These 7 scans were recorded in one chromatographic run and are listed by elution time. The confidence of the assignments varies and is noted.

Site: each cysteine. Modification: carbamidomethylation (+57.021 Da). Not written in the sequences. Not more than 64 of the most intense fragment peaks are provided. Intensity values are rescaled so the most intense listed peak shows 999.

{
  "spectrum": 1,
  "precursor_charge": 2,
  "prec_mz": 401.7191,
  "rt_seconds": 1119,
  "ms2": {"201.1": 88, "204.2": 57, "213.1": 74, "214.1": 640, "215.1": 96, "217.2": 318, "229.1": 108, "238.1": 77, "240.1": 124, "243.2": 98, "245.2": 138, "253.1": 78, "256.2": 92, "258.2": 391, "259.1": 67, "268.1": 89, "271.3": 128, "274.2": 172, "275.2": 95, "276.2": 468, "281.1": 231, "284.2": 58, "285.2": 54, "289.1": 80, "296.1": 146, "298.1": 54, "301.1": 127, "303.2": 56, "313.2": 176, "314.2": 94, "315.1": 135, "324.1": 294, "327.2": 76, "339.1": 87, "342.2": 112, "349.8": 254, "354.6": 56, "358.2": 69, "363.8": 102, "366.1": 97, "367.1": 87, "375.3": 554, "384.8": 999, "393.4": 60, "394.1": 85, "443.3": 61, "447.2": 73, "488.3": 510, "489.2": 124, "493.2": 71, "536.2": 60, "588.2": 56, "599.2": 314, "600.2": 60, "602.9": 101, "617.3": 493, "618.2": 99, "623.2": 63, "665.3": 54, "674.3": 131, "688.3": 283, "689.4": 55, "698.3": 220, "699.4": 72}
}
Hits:
1. NAEIVEK (prob. 90%)
Peak labels:
m/z 258.2: y2-H2O
m/z 276.2: y2
m/z 298.1: b3-NH3
m/z 315.1: b3
m/z 358.2: y3-NH3
m/z 375.3: y3
m/z 488.3: y4
m/z 489.2: y4 M+1
m/z 617.3: y5
m/z 618.2: y5 M+1
m/z 688.3: y6
m/z 689.4: y6 M+1

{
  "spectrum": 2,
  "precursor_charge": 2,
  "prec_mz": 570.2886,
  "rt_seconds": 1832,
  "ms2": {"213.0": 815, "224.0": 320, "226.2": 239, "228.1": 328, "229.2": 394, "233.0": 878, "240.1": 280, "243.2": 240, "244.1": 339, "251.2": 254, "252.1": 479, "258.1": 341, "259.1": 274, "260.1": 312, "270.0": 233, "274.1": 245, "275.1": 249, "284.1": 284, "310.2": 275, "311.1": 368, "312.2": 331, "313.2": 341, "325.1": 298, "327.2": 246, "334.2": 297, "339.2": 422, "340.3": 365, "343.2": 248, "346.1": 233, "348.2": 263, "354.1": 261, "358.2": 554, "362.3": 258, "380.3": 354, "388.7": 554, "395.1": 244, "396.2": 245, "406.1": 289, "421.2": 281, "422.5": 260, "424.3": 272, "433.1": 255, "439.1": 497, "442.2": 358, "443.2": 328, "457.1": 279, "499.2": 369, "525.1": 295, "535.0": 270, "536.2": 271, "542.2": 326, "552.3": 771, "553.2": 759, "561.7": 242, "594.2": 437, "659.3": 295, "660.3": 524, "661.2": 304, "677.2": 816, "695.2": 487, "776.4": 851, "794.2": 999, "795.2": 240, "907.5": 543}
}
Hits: no confident match

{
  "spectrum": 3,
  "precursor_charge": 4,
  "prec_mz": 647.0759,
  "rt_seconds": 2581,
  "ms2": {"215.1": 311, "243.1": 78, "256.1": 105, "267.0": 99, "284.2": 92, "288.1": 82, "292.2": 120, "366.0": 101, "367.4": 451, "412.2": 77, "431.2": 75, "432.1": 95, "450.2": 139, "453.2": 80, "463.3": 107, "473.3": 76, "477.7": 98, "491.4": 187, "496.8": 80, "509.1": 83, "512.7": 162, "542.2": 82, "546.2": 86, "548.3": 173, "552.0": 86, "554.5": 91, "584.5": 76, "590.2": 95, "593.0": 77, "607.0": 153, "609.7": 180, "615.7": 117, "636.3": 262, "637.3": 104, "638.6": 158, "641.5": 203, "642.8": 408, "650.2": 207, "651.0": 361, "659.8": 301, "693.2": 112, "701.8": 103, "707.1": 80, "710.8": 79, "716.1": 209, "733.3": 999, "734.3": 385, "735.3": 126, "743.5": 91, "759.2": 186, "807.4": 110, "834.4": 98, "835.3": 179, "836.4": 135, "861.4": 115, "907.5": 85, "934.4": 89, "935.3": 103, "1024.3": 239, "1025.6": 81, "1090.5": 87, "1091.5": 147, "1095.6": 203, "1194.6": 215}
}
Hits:
1. EIEHVLNHEESMLYKPWQFR (prob. 90%)
Peak labels:
m/z 215.1: a2
m/z 243.1: b2
m/z 367.4: y5++
m/z 431.2: y6++
m/z 450.2: y3
m/z 509.1: b4
m/z 512.7: y7++
m/z 584.5: y13+++
m/z 590.2: b5-H2O
m/z 615.7: b10++
m/z 636.3: y4
m/z 637.3: y4 M+1
m/z 642.8: precursor-H2O++++
m/z 651.0: b16+++ or b11-NH3++
m/z 693.2: y16+++ or a6
m/z 733.3: y5
m/z 734.3: y5 M+1
m/z 807.4: y12++
m/z 835.3: b7
m/z 861.4: y6
m/z 1024.3: y7

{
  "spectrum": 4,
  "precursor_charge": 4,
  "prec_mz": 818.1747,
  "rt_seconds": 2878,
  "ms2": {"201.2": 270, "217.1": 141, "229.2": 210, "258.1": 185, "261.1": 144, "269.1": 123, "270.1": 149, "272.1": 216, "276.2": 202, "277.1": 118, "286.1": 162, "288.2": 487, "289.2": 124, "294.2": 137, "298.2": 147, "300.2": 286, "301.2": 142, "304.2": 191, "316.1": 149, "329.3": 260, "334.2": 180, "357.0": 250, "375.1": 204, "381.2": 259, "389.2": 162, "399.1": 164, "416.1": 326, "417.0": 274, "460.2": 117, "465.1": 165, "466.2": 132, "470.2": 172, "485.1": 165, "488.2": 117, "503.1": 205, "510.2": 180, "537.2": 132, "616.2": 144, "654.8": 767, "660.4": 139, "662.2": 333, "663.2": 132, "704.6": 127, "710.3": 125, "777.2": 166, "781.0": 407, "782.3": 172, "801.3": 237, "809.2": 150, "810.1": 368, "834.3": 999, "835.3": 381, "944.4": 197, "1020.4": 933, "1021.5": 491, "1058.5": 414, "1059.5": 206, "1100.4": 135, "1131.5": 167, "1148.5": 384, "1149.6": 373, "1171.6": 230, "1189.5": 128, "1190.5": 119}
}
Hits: not identified

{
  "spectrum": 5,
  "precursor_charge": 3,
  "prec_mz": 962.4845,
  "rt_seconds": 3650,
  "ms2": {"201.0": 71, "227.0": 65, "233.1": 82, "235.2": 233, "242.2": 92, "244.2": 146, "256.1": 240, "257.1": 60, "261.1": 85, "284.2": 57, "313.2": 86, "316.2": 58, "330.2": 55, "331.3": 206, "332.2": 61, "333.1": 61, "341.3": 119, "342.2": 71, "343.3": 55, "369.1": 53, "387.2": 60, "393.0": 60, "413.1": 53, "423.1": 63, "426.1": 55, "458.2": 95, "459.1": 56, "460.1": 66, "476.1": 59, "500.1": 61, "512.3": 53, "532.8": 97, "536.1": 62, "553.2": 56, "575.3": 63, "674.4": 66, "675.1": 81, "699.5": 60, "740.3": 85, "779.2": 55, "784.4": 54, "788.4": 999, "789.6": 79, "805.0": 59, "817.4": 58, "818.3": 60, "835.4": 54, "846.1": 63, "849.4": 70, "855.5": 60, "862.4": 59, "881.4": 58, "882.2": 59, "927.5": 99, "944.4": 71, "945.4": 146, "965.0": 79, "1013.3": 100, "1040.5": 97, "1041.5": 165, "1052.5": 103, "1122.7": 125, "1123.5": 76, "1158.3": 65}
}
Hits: unassigned

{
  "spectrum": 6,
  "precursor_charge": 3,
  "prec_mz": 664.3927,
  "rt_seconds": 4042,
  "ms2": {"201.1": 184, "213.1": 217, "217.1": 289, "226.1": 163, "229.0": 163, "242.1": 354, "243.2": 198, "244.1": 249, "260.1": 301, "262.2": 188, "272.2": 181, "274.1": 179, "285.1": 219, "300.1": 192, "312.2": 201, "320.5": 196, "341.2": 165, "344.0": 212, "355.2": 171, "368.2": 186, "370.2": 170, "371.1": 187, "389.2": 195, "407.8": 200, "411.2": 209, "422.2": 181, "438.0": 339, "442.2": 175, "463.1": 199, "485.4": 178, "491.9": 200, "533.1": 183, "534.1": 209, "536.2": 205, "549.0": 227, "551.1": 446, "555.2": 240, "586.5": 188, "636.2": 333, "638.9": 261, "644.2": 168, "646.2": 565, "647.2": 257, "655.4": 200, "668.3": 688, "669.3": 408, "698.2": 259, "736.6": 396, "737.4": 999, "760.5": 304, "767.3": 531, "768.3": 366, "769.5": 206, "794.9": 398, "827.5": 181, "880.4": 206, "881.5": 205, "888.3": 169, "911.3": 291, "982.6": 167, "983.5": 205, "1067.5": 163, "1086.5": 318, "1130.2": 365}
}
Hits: not identified

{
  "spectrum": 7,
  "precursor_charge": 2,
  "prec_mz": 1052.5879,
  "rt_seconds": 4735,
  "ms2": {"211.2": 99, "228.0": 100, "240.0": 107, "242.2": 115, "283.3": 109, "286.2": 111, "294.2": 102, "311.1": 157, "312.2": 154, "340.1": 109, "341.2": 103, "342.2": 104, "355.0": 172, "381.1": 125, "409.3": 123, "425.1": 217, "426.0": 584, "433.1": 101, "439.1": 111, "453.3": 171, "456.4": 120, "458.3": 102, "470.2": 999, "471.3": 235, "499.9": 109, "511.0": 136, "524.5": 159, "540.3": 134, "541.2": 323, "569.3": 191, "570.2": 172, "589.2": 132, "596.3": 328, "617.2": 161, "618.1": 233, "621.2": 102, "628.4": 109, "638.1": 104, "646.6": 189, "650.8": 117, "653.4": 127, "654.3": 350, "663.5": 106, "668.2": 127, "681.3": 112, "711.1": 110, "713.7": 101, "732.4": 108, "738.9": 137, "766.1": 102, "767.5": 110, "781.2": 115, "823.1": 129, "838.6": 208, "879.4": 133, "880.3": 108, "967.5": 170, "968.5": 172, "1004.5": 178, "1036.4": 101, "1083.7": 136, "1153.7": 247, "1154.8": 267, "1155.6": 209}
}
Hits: no confident match

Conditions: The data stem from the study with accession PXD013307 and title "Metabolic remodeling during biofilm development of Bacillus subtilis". Origin (species): Bacillus subtilis subsp. subtilis NCIB 3610 = ATCC 6051 = DSM 10. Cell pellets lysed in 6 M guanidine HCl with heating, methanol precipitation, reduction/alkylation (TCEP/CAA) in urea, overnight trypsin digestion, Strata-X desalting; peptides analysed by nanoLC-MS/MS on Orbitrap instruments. Recorded for this sample: strain: NCIB 3610; material: pellicle biofilm cells; time: 28 h. Proteolytic enzyme: trypsin. Peptide fragmentation: HCD. Fragment m/z values are accurate only to about 0.5.